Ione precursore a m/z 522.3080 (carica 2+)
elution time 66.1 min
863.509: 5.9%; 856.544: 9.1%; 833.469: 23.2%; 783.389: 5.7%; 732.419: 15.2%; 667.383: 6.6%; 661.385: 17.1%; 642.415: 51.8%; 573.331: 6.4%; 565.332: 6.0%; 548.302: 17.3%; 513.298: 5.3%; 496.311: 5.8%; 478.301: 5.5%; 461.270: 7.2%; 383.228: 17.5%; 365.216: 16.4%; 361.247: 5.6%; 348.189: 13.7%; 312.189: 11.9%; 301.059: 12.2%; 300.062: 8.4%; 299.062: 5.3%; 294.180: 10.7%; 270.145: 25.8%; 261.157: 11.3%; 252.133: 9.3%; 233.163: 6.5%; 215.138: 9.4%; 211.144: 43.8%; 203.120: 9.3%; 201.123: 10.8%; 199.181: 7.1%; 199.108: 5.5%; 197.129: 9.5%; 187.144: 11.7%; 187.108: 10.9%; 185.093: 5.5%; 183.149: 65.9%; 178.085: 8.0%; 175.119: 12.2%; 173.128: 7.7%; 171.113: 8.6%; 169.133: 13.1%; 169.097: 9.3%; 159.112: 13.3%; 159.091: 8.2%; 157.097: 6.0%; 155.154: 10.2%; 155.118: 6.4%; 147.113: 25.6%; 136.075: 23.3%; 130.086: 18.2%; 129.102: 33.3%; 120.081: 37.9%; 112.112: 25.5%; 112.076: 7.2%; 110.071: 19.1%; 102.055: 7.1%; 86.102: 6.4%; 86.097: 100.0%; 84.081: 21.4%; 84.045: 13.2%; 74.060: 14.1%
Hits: {"[Delta:H(2)C(2)]-LATALSLSNK": 0.85}
Monoisotopic mass: 1042.6023 Da
Explained intensity: 56%
Backbone bonds with an ion: 8 of 9
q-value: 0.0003
Protein match: Apolipoprotein B-100 (APOB, P04114)
Residues: 3395-3404
Protein's organism: Homo sapiens
Neutral mass: 1042.601 Da
Order taken from the database: L1-A2
What each peak is: 74.060: imm(T), 84.081: imm(K-NH3), 86.097: imm(L/I), 112.112: a1, 129.102: y1-H2O, 130.086: y1-NH3, 147.113: y1, 173.128: int(LS-CO), 183.149: a2, 201.123: int(LS), 211.144: b2, 261.157: y2, 294.180: b3-H2O, 312.189: b3, 348.189: y3, 365.216: b4-H2O, 383.228: b4, 461.270: y4, 478.301: b5-H2O, 496.311: b5, 513.298: p-H2O++, 548.302: y5, 565.332: b6-H2O, 661.385: y6, 732.419: y7, 833.469: y8

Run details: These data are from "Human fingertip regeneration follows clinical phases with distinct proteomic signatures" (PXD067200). Organism: Homo sapiens. Sample details: material: wound fluid; clinical group: fingertip amputation wound; treatment: silicone finger cap. enzyme=trypsin. MS instrument: Q Exactive HF.